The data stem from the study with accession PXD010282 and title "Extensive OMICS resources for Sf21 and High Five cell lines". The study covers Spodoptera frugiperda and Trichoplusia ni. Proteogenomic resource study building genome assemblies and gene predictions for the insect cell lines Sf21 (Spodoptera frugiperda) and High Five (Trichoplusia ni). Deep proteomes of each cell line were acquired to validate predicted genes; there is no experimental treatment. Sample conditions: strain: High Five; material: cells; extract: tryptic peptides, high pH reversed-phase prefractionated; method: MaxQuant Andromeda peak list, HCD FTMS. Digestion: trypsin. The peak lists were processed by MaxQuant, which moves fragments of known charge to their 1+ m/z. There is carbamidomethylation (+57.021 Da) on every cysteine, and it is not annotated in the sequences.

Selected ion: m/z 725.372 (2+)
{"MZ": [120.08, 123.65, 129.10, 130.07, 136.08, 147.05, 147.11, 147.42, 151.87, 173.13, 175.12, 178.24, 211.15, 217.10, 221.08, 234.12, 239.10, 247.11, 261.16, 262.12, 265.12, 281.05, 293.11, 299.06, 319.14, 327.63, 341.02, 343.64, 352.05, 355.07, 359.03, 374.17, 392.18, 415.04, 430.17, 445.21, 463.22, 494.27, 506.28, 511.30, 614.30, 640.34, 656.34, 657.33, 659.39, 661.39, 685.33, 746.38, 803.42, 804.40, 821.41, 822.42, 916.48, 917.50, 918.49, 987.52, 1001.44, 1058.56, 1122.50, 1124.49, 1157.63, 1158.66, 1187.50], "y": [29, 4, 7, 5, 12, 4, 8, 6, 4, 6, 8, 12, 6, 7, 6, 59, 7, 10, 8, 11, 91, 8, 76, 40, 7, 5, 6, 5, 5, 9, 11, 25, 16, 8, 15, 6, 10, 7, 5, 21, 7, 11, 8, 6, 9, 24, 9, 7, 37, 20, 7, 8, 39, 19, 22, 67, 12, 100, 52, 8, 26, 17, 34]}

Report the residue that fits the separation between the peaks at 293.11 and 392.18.
Observed difference: 99.07. Matching residue: valine (V). Residue mass: 99.07.

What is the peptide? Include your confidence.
{"EYVAALYEHLNK": "99%"}

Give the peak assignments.
129.10 (y1-18) | 136.08 (imm. Y) | 147.11 (y1) | 261.16 (y2) | 265.12 (a2) | 293.11 (b2) | 374.17 (b3-18) | 392.18 (b3) | 445.21 (b4-18) | 463.22 (b4) | 494.27 (y8^2) | 511.30 (y4) | 640.34 (y5) | 987.52 (y8) | 1058.56 (y9) | 1157.63 (y10)

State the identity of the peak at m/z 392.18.
m/z 392.18 is assigned as b3, that is, the first 3 residues (EYV), charge 1+.